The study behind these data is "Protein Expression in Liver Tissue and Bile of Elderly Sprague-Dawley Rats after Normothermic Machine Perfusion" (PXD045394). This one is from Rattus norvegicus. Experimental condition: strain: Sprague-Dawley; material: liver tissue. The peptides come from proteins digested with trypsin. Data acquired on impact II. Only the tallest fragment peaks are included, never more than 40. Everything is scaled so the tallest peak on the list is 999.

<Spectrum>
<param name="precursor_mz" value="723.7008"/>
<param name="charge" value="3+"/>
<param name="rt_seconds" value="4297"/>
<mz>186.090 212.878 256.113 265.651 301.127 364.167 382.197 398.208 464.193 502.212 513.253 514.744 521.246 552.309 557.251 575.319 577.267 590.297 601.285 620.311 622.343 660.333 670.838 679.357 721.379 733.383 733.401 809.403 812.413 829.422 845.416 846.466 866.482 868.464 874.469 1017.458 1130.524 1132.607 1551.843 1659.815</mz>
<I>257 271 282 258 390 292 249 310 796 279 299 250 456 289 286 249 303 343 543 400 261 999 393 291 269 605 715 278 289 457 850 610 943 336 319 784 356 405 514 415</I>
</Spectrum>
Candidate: GQILTMANPIIGN[Deamidated]GGAPDTTAR
ID confidence: high
Molecular formula: C91H153N27O32S
Theoretical neutral mass: 2168.0896 Da
Mass error: -4.1 ppm
Explained intensity: 28%
Bond coverage: 6 of 21
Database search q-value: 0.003
Protein match: Carbamoyl-phosphate synthase [ammonia], mitochondrial (Cps1, P07756)
Position in protein: 91-112
Measured neutral mass: 2168.081 Da
Marked peaks:
b(2): 186.090
y(12)-NH3²⁺: 557.251
y(6): 660.333
y(14)²⁺: 670.838
b(8)-NH3: 812.413
b(8): 829.422
y(9): 845.416
y(11): 1017.458
y(12): 1130.524